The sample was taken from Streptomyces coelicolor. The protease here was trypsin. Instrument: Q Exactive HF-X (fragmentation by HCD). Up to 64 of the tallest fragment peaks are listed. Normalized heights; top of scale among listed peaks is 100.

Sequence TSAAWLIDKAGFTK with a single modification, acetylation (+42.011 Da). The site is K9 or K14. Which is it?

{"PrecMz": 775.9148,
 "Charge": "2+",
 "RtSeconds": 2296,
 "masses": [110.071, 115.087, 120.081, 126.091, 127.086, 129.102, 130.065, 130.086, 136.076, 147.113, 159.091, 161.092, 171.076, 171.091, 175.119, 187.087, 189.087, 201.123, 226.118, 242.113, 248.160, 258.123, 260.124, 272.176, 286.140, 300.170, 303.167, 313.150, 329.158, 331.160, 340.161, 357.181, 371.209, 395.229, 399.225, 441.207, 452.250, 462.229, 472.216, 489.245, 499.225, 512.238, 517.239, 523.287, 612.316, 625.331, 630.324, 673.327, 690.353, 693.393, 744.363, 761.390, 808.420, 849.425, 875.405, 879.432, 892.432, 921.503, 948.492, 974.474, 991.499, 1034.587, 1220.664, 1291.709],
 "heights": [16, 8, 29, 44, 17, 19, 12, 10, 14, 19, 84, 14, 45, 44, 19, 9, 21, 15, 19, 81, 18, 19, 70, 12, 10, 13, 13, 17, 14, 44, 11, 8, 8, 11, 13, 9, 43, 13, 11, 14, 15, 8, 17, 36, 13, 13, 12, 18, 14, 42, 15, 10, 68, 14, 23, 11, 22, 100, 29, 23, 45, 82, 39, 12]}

The site is K9: TSAAWLIDK(ac)AGFTK. The fragment evidence, y1 at 147.113, y2 at 248.160 and y5 at 523.287, agrees with K9 but not with K14.

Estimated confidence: very strong, 99%
Peak labels: 921.503 (y8), 159.091 (imm(W)), 1034.587 (y9), 242.113 (b3-H2O), 260.124 (b3), 808.420 (y7), 171.076 (b2-H2O), 331.160 (b4), 126.091 (imm(K(ac)-NH3)), 452.250 (y4), 693.393 (y6), 1220.664 (y10), 523.287 (y5), 120.081 (imm(F)), 189.087 (b2), 258.123 (AW internal), 129.102 (y1-H2O), 147.113 (y1), 248.160 (y2), 517.239 (b5), 313.150 (b4-H2O), 499.225 (b5-H2O), 489.245 (a5), 161.092 (a2), 329.158 (AAW internal), 399.225 (IDK(ac) internal), 300.170 (WL internal), 612.316 (b6-H2O), 303.167 (a4), 1291.709 (y11), 630.324 (b6), 272.176 (WL-CO internal), 395.229 (y3), 286.140 (DK(ac) internal), 130.086 (y1-NH3), 371.209 (AWL internal)